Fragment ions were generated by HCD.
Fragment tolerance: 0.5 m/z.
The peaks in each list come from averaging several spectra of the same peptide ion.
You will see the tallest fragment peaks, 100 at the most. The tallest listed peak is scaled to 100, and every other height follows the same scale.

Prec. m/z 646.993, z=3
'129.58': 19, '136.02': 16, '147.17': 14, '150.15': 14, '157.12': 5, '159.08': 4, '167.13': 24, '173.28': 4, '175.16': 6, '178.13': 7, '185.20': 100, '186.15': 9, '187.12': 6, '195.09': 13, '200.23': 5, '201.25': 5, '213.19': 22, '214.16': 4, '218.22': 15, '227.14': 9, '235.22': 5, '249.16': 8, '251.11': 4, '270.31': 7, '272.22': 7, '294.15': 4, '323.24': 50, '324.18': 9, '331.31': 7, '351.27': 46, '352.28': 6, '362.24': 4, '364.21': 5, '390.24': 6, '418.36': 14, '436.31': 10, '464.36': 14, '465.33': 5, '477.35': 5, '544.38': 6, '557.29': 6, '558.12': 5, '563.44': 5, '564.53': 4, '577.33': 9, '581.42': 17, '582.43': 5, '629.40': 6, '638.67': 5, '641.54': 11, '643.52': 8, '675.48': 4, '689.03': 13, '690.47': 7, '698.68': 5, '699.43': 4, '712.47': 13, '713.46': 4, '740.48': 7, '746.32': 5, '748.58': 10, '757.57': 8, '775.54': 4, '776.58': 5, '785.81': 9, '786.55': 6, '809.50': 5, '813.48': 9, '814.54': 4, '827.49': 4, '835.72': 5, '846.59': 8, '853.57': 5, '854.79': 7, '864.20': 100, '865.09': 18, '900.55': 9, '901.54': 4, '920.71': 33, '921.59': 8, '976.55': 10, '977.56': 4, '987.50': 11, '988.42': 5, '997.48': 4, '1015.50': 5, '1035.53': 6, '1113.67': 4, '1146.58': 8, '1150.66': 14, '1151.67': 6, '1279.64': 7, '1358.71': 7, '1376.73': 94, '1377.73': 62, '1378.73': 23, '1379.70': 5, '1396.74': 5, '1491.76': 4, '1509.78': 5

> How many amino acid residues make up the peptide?
Residues: 18.

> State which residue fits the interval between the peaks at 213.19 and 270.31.
The spacing comes out at 57.12. That corresponds to glycine (G), residue mass 57.02.

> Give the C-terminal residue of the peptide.
Lysine, K.

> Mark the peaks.
147.17 → y1
218.22 → y2
331.31 → y3
418.36 → y4
581.42 → y5
712.47 → y6
813.48 → y7
900.55 → y8
987.50 → y9
1150.66 → y10
1279.64 → y11
1376.73 → y12
689.03 → y12 2+
757.57 → y13 2+
785.81 → y14 2+
835.72 → y15 2+
864.20 → y16 2+
920.71 → y17 2+
213.19 → b2
270.31 → b3
1358.71 → b13
200.23 → y2-H2O
201.25 → y2-NH3
748.58 → y13-H2O 2+
351.27 → b4-H2O
185.20 → a2
136.02 → Imm-Y
352.28 → b4-H2O iso1
582.43 → y5 iso1
713.46 → y6 iso1
814.54 → y7 iso1
901.54 → y8 iso1
988.42 → y9 iso1
1151.67 → y10 iso1
1377.73 → y12 iso1

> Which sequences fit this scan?
VLGVGHPEYSSTMYSLAK
Assignment confidence: very strong

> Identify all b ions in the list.
b2, b3 and b13.

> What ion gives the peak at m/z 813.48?
The peak at m/z 813.48 comes from y7, that is, the last 7 residues (TMYSLAK), charge 1+.

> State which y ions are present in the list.
y1, y2, y3, y4, y5, y6, y7, y8, y9, y10, y11, y12, y13, y14, y15, y16 and y17.

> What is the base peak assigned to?
The annotation at m/z 864.20 is y16 2+, which stands for the last 16 residues (GVGHPEYSSTMYSLAK), charge 2+.